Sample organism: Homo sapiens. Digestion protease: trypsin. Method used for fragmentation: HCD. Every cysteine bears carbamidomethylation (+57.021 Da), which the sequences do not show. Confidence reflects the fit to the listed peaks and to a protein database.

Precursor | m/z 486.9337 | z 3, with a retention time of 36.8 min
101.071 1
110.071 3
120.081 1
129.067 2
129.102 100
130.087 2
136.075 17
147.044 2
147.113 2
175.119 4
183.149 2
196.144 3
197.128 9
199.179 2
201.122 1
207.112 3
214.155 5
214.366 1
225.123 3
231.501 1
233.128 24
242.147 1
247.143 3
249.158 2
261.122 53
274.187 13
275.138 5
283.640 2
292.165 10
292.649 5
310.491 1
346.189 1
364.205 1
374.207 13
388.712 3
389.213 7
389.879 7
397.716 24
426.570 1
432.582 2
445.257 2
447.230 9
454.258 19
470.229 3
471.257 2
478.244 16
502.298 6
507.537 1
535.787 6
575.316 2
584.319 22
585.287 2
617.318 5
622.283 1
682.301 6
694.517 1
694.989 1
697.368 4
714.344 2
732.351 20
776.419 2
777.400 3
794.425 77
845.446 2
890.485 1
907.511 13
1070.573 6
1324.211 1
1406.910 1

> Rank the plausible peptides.
YKPYLPLHTNGR (very strong, 99%)

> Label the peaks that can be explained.
175.119 = y1; 447.230 = y4; 292.649 = y5²⁺; 697.368 = y6; 794.425 = y7; 397.716 = y7²⁺; 907.511 = y8; 454.258 = y8²⁺; 1070.573 = y9; 535.787 = y9²⁺; 584.319 = y10²⁺; 389.879 = y10³⁺; 292.165 = b2; 389.213 = b3; 283.640 = y5-H2O²⁺; 776.419 = y7-H2O; 777.400 = y7-NH3; 388.712 = y7-H2O²⁺; 890.485 = y8-NH3; 445.257 = y8-H2O²⁺; 575.316 = y10-H2O²⁺; 275.138 = b2-NH3; 233.128 = int PY-CO; 261.122 = int PY; 374.207 = int PYL; 471.257 = int PYLP; 502.298 = int KPYL; 110.071 = imm(H); 136.075 = imm(Y)